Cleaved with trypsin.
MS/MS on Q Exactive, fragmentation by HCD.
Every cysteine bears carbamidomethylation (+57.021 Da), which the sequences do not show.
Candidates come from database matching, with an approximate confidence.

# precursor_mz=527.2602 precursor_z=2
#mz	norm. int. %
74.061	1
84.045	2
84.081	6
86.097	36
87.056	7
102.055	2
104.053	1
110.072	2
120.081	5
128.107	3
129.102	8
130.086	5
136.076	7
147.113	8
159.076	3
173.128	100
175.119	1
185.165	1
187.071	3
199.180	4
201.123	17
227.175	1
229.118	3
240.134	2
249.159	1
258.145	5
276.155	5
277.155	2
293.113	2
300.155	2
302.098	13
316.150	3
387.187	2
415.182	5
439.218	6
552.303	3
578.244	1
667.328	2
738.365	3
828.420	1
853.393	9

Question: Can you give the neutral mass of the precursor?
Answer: 1052.506 Da = 2 × (m/z − 1.00728).

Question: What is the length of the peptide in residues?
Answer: The peptide has 9 residues.

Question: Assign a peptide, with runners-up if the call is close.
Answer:
1. SLDADLYEK: 0.99

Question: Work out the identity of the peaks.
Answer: {"84.045": "imm E-H2O", "84.081": "imm K-NH3", "86.097": "imm L/I", "102.055": "imm E", "129.102": "y1-H2O", "130.086": "y1-NH3", "136.076": "imm Y", "147.113": "y1", "159.076": "internal-DA-CO", "173.128": "a2", "187.071": "internal-DA", "201.123": "b2", "229.118": "internal-LD", "249.159": "internal-LY-CO", "258.145": "y2-H2O", "276.155": "y2", "277.155": "internal-LY", "293.113": "internal-YE", "300.155": "internal-LDA", "302.098": "internal-DAD", "316.150": "b3", "387.187": "b4", "415.182": "internal-LDAD", "439.218": "y3", "552.303": "y4", "667.328": "y5", "738.365": "y6", "853.393": "y7"}

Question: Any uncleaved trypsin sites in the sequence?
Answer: It has none.

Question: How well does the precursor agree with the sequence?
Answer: Calculated m/z 527.2586 implies an error of +3.1 ppm.